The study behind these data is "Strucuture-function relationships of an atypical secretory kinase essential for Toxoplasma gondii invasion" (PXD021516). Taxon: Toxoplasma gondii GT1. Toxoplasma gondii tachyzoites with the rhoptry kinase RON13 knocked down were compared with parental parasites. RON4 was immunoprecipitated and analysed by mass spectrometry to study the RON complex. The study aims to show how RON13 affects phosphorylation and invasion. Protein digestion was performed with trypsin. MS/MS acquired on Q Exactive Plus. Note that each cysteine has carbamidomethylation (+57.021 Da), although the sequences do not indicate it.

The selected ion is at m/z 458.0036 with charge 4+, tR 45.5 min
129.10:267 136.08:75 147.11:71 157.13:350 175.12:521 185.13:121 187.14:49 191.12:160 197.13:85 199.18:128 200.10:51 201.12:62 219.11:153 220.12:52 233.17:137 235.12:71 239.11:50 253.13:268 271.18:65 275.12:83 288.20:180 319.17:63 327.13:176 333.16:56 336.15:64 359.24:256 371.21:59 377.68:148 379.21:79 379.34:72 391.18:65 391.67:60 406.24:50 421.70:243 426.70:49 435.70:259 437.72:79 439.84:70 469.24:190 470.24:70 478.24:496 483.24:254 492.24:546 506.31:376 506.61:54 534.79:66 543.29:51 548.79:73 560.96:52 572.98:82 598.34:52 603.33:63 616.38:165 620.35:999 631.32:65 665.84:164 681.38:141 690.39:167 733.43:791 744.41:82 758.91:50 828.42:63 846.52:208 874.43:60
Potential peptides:
1. LAQHHTGTHLLNFALR - 99%
PTMs: none
Chemical formula: C82H129N27O21
Theoretical neutral mass: 1827.9856 Da
Mass error: -0.2 ppm
Bond coverage: 10 of 15
Source protein: Alanine--tRNA ligase (TGGT1_219540, S7WHV1)
Precursor neutral mass: 1827.985 Da
Residues the ladder does not order: L1-A2, H5-H9
Peaks accounted for: y1 at 175.12; y2 at 288.20; y3 at 359.24; y4 at 506.31; y5 at 620.35; y6 at 733.43; y7 at 846.52; y12^2 at 690.39; y13^2 at 758.91; b2 at 185.13; b9^2 at 492.24; b10^2 at 548.79; y2-NH3 at 271.18; y5-NH3 at 603.33; y12-H2O^2 at 681.38; b8-H2O at 828.42; b9-H2O^2 at 483.24; a2 at 157.13; internal-FA-CO at 191.12; internal-AQ at 200.10; internal-FA at 219.11; internal-HT at 239.11; internal-HH at 275.12; internal-NFA at 333.16; internal-FA M+1 at 220.12